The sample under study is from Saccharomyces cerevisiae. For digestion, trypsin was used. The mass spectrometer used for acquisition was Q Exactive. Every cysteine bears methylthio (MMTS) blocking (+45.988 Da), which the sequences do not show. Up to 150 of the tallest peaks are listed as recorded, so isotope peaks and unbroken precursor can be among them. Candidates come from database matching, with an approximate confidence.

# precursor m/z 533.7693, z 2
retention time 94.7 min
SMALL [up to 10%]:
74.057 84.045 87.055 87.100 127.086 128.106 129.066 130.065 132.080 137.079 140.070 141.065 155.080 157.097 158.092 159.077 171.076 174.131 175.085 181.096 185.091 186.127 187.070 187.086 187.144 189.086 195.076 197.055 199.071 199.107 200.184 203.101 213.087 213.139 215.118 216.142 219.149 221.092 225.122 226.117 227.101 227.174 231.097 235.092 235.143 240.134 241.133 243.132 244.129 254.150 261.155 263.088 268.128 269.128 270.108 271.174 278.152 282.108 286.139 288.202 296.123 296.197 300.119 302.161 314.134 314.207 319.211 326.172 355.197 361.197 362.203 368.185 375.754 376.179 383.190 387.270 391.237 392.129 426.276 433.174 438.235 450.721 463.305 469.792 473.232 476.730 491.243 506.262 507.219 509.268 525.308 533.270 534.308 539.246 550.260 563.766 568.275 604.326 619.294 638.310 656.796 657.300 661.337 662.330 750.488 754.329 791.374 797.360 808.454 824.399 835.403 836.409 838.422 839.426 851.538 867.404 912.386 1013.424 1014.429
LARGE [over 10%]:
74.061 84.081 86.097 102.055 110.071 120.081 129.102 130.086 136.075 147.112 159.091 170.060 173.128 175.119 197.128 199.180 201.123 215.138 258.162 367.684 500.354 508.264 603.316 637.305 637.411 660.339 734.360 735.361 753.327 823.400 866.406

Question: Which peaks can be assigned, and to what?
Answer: 147.11 y1 +K; 261.16 y2 +N; 362.20 y3 +T; 491.24 y4 +E; 753.33 y6 +CI; 866.41 y7 +I; 201.12 b2 +SI; 314.21 b3 +I; 129.10 y1-18; 130.09 y1-17; 244.13 y2-17; 473.23 y4-18; 296.20 b3-18; 173.13 a2; 392.13 int CIE; 74.06 imm. T; 84.05 imm. E-18; 84.08 imm. K-17; 86.10 imm. L/I; 87.06 imm. N; 102.06 imm. E; 87.10 imm. L/I iso1; 174.13 a2 iso1; 754.33 y6 iso1; 867.40 y7 iso1

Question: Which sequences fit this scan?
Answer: SIICIETNK
Certainty: confident, 99%

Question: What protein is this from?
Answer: Histidine protein methyltransferase 1 (HPM1, P40481), residues 366 to 374.

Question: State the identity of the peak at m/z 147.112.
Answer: The ion y1 gives the peak at m/z 147.112; it corresponds to the last residue (K), charge 1+.

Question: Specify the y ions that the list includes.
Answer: y1, y2, y3, y4, y6 and y7.

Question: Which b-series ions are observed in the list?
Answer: b2 and b3.